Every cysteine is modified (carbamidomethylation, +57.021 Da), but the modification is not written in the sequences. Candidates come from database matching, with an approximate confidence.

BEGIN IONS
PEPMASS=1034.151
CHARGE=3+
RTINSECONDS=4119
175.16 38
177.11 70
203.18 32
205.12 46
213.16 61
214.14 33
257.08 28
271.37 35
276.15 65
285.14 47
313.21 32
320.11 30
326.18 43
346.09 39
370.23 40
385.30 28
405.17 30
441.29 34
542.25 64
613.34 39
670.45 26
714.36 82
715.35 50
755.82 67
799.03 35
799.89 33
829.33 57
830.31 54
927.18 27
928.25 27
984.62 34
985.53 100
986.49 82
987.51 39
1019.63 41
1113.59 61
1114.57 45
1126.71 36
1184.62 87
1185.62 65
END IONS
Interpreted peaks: y1 +R at 175.16, y2 +T at 276.15, y3 +E at 405.17, y3(2+) at 203.18, y4 +H at 542.25, y5 +A at 613.34, y6 +T at 714.36, y7 +D at 829.33, y9 +GV at 985.53, y10 +Q at 1113.59, y11 +A at 1184.62, y15(2+) at 799.03, y18(2+) +GAQ at 927.18, b2 +GF at 205.12, b3 +D at 320.11, a2 at 177.11, y6 M+1 at 715.35, y10 M+1 at 1114.57, y11 M+1 at 1185.62
Peptide matches: {"GFDGASCGVNVAIGAQSPDIAQGVDTAHETR": 0.99}
PTMs: only the fixed ones | Formula: C128H202N40O48S | Theoretical neutral mass: 3099.4316 Da | Explained intensity: 54% | Protein match: S-adenosylmethionine synthase (metK, A0QWT3) | Observed mass: 3099.431 Da | Stretches of unproven order: G1-F2, G4-I13, G14-Q16, S17-I20, G23-V24

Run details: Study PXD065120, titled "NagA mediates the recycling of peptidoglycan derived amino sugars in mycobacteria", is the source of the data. Source species: Mycolicibacterium smegmatis. Proteins were proteolysed with trypsin. The mass spectrometer was Orbitrap Fusion. Fragment masses are of low resolution, good to about 0.5 m/z.